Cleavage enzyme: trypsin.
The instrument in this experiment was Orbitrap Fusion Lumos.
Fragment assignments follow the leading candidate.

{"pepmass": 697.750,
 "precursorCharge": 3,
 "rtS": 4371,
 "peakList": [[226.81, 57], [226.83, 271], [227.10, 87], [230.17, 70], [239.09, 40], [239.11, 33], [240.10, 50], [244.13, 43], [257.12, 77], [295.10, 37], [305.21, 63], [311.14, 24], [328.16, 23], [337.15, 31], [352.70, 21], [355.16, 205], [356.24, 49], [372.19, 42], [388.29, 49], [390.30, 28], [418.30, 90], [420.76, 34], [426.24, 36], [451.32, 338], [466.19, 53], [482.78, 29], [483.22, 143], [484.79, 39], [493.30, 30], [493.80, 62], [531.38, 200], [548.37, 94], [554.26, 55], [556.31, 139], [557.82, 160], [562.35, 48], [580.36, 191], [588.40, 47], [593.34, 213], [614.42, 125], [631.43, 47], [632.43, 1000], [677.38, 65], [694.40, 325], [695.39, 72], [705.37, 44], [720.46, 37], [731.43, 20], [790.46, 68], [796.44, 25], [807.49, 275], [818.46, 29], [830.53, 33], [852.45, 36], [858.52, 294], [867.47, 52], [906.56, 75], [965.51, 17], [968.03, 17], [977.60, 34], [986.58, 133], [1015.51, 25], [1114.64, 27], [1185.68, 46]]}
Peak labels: 227.10 [PE internal], 257.12 [QQ internal], 305.21 [cleaved tag], 328.16 [QQA internal], 337.15 [PEQ-18 internal], 355.16 [PEQ internal], 390.30 [a1], 418.30 [b1], 451.32 [y1], 483.22 [PEQQ internal], 531.38 [b2], 554.26 [PEQQA internal], 562.35 [y2-18], 580.36 [y2], 614.42 [b3-18], 632.43 [b3], 677.38 [y3-17], 694.40 [y3], 790.46 [y4-17], 807.49 [y4], 830.53 [a5], 858.52 [b5], 906.56 [y5], 977.60 [y6], 986.58 [b6], 1114.64 [b7], 1185.68 [b8]
Shortlist:
- (+304.21)-LLTPEQQAVLNEK(+304.21)	99%
Molecular formula: C81[13C]14H161N19[15N]4O28; Matched intensity: 66%; Cleavages seen: 11 of 12; Order not shown by the fragments: P4-E5